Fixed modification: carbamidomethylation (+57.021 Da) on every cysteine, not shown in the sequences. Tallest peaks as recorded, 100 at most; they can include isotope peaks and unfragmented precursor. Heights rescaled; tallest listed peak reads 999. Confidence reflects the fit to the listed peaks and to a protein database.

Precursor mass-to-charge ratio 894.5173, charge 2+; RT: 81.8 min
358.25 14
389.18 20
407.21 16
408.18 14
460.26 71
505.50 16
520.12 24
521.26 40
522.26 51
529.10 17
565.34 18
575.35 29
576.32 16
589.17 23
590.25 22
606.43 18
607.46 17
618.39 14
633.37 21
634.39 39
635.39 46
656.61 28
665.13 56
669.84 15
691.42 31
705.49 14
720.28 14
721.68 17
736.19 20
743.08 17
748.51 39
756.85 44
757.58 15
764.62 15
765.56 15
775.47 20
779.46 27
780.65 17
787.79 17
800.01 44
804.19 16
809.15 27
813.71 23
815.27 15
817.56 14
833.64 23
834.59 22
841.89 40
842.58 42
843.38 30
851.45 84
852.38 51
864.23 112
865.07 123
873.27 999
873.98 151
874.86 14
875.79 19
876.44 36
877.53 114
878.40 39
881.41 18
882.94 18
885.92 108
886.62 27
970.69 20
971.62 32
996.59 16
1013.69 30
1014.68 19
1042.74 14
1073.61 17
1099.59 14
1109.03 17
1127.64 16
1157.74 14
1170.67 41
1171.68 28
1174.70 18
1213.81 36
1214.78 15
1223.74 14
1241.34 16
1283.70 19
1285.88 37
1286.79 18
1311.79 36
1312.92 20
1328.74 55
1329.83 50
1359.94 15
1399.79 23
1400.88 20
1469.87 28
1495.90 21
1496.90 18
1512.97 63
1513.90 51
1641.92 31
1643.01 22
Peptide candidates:
#1 K(carb)SVATIRTLSIDAIEK, more likely than not, 75%
#2 (carb)-KSVATIRTLSIDAIEK, less likely, 15%
Source protein: Transketolase (tkt, P45694)
Position in protein: 7-22
Measured neutral mass: 1787.020 Da
Fragment ions, taking the likeliest candidate:
389.18,y3
460.26,y4
575.35,y5
775.47,y7
809.15,y15^2
971.62,y9-H2O
1013.69,b9
1014.68,b9 iso1
1213.81,b11
1214.78,b11 iso1
1311.79,b12-NH3
1312.92,b12-NH3 iso1
1328.74,b12
1329.83,b12 iso1
1399.79,b13
1400.88,b13 iso1
1495.90,b14-NH3
1496.90,b14-NH3 iso1
1641.92,b15
1643.01,b15 iso1

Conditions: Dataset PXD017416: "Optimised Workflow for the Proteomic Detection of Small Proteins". The sample analysed here came from Bacillus subtilis subsp. subtilis str. 168. Experimental condition: strain: 168 trp+; material: cells; extract: Lys-C digest; method: LTQ Orbitrap Elite, CID. The fragmentation method was CID. Low-resolution MS/MS; allow 0.5 m/z on fragment masses.